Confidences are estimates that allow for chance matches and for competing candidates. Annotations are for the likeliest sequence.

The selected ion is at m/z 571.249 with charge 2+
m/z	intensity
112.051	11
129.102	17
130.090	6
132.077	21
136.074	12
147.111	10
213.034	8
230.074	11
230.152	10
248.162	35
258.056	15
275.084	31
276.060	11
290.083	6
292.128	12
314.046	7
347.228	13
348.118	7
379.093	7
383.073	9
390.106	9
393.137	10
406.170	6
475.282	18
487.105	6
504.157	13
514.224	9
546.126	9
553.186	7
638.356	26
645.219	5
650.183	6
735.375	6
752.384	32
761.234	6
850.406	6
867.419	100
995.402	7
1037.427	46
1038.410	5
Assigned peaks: {"y1-H2O": 129.102, "imm(Y)": 136.074, "y1": 147.111, "internal DN": 230.074, "y2-H2O": 230.152, "y2": 248.162, "b2-NH3": 258.056, "b2": 275.084, "internal YQ": 292.128, "y3": 347.228, "b3": 390.106, "internal DNY": 393.137, "internal NYQ": 406.170, "y4": 475.282, "b4": 504.157, "y8 2+": 514.224, "y5": 638.356, "b5-NH3": 650.183, "y6-NH3": 735.375, "y6": 752.384, "y7-NH3": 850.406, "y7": 867.419, "b8": 995.402}
Candidate: NC(+57.02)DNYQVTK
Match confidence: confident, 99%
Modifications: carbamidomethylation on C2
Calculated monoisotopic mass: 1140.4870 Da
Bond coverage: 8 of 8
Observed mass: 1140.483 Da

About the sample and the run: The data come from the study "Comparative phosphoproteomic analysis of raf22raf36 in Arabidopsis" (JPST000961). Organism: Arabidopsis thaliana. Digestion was done with trypsin. Run on TripleTOF 5600.